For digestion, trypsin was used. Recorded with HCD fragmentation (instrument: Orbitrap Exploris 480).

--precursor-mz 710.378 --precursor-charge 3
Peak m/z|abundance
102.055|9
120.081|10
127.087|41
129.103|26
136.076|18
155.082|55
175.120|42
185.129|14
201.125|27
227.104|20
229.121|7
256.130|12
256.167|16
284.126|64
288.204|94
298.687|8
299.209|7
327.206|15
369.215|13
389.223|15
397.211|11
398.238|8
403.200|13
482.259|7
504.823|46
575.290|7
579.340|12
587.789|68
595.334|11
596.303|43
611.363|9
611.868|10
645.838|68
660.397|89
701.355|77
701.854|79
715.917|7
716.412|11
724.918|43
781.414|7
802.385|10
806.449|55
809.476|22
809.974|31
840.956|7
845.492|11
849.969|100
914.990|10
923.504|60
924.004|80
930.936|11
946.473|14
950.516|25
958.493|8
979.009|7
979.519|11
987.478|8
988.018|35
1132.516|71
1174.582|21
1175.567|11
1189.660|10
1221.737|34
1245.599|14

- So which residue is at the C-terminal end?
  Arginine, written R.

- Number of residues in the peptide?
  19 residues in total.

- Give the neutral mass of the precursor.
  From (m/z − 1.00728) × 3 we get 2128.112 Da.

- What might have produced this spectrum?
  GPEFSYEPVDVSLIPPRAR (99%)

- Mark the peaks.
  y1	175.120
y5++	298.687
y9++	504.823
y11++	611.868
y12++	660.397
y13++	724.918
y14++	806.449
y15++	849.969
y16++	923.504
y17++	988.018
b2	155.082
b3	284.126
y5-NH3	579.340
y13-H2O++	715.917
y13-NH3++	716.412
y15-H2O++	840.956
y16-NH3++	914.990
y17-H2O++	979.009
y17-NH3++	979.519
a2	127.087
a3	256.130
internal SL	201.125
internal PE	227.104
imm. E	102.055
imm. F	120.081
imm. Y	136.076
y16++ isotope	924.004

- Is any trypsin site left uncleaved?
  1 altogether: after R17.

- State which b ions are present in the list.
  b2 and b3.

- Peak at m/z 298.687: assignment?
  At m/z 298.687: y5++, corresponding to the last 5 residues (PPRAR), charge 2+.